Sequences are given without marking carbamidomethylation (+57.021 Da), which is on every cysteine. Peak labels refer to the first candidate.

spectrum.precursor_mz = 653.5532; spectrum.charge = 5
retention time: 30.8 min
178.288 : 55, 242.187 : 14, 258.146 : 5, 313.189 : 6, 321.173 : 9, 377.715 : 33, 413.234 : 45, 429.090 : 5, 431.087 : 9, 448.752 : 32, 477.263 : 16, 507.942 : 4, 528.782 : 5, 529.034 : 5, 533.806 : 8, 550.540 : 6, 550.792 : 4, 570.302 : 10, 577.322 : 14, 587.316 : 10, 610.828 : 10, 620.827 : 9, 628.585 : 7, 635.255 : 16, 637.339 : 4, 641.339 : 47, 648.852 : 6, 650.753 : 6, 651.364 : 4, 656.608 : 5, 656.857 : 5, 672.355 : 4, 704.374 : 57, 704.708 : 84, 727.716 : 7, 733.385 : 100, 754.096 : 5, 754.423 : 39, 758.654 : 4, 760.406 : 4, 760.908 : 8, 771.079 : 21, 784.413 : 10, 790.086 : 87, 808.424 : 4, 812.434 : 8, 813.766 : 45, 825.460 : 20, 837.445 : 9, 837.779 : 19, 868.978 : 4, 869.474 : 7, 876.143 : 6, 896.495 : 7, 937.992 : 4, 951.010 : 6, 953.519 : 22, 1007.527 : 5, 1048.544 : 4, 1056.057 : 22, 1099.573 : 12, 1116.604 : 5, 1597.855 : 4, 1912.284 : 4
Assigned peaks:
1116.604: y10+
651.364: y12++
812.434: y15++
868.978: y16++
1007.527: y18++
1056.057: y19++
704.374: y19+++
1099.573: y20++
733.385: y20+++
771.079: y21+++
790.086: y22+++
813.766: y23+++
837.445: y24+++
570.302: b5+
641.339: b6+
321.173: b6++
754.423: b7+
377.715: b7++
825.460: b8+
413.234: b8++
896.495: b9+
448.752: b9++
953.519: b10+
477.263: b10++
533.806: b11++
577.322: b12++
587.316: y5-NH3+
258.146: internal GIS
313.189: internal LAAG
704.708: y19+++ 13C
837.779: y24+++ 13C
869.474: y16++ 13C
Rank 1: RLDNAALAAGISPNYINAHGKPQSISAETKR - 0.90
Modified residues: none | Calculated mass: 3262.7171 Da | Share of listed intensity explained: 76% | Backbone bonds with an ion: 13 of 30 | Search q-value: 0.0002 | Organism: Escherichia coli | Order not fixed by the main ion series: R1-A5, N14-Y15, N17-H19, G20-K21, P22-R31

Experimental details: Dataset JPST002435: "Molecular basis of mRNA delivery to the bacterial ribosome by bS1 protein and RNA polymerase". The specimen is from Escherichia coli. The proteins had been digested by trypsin. For these measurements the instrument was Orbitrap Fusion Lumos and fragmentation was done by HCD.